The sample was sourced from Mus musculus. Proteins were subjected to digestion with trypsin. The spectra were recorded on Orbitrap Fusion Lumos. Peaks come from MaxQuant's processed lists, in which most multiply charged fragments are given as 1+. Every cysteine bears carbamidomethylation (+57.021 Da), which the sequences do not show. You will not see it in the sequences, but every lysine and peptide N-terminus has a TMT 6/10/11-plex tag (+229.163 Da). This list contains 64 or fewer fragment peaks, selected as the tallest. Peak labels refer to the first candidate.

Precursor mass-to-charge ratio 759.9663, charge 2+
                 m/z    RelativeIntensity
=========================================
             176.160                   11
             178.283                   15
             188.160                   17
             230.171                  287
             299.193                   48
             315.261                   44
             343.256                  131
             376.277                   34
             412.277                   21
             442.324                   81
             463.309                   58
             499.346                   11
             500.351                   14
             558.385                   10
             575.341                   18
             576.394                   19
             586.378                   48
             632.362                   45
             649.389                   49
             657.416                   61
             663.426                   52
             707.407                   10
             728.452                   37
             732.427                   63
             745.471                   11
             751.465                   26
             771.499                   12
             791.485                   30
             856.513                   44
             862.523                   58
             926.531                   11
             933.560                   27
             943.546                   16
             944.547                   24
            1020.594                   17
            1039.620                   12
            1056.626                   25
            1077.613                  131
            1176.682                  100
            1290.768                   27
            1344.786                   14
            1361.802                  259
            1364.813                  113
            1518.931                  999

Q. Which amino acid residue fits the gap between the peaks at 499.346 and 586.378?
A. Spacing 87.032 -> serine (S), residue mass 87.032.

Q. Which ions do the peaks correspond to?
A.
y1 +K 376.277
y2 +S 463.309
y3 +L 576.394
y4 +S 663.426
y5 +Q 791.485
y6 +A 862.523
y7 +A 933.560
y8 +S 1020.594
y9 +G 1077.613
y10 +V 1176.682
b1 +L 343.256
b2 +V 442.324
b3 +G 499.346
b4 +S 586.378
b5 +A 657.416
b6 +A 728.452
b7 +Q 856.513
b8 +S 943.546
b9 +L 1056.626
y3-18 558.385
a1 315.261
precursor 1518.931
intact tag 230.171

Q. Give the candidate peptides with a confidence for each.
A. LVGSAAQSLSK
Estimated confidence: almost certain, 99%

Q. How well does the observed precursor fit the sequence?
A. Calculation gives m/z 759.9664, hence an error of -0.2 ppm.